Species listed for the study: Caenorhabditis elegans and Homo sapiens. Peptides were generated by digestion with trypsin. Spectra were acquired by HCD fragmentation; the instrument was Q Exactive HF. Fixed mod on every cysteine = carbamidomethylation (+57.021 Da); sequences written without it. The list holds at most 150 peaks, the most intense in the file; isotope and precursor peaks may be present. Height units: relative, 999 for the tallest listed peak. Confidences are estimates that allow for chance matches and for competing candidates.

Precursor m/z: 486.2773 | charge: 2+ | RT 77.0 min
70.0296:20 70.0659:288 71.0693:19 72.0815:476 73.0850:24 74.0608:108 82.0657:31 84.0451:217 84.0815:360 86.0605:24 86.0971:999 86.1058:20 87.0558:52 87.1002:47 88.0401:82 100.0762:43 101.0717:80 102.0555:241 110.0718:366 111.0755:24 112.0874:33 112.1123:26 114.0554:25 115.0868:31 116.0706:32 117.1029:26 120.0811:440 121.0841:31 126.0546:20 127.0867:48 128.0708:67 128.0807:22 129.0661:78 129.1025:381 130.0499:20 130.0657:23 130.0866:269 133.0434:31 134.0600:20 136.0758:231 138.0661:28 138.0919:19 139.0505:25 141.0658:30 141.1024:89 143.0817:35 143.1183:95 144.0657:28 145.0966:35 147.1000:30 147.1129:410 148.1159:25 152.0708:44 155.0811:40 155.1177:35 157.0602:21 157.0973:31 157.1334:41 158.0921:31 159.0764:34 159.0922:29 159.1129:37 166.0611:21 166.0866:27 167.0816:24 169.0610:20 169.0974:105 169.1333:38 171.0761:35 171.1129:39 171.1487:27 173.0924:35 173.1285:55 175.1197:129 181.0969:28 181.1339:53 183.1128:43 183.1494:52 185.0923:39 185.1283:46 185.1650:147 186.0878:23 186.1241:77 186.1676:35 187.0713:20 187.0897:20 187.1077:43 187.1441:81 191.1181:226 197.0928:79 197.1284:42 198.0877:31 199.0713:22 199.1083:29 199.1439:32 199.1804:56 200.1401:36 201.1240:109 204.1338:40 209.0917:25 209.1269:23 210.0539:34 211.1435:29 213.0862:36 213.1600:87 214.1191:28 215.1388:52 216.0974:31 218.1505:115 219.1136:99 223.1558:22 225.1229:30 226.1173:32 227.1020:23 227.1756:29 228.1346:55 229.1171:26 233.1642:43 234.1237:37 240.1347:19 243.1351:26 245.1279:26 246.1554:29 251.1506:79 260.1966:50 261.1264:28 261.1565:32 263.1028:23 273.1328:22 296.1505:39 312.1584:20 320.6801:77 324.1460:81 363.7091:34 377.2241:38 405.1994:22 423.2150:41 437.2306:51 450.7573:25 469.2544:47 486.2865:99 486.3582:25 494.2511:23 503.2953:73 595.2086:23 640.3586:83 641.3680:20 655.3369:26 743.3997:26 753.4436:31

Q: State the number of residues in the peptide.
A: Residue count: 8.

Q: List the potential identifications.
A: AFIHWVAK
Probability correct: 95%

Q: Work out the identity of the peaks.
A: y1+ (147.1129), y2+ (218.1505), y4+ (503.2953), y5+ (640.3586), y5++ (320.6801), y6+ (753.4436), y6++ (377.2241), y7++ (450.7573), b2+ (219.1136), b4+ (469.2544), b5+ (655.3369), y1-H2O+ (129.1025), y1-NH3+ (130.0866), y2-H2O+ (200.1401), y2-NH3+ (201.1240), a2+ (191.1181), internal VA-CO (143.1183), internal VA (171.1129), internal IH-CO (223.1558), internal IH (251.1506), internal HW-CO (296.1505), internal HW (324.1460), internal HWV (423.2150), internal IHW (437.2306), internal HWVA (494.2511), Imm-V (72.0815), Imm-K-NH3 (84.0815), Imm-L/I (86.0971), Imm-H (110.0718), Imm-F (120.0811), Imm-W (159.0922), Imm-V 13C (73.0850), Imm-L/I 13C (87.1002), Imm-H 13C (111.0755), Imm-F 13C (121.0841), y1+ 13C (148.1159), y5+ 13C (641.3680)

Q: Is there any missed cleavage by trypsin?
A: No missed sites.

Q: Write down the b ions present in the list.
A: b2, b4 and b5.

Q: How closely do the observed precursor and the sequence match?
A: +1.2 ppm, based on a calculated m/z of 486.2767.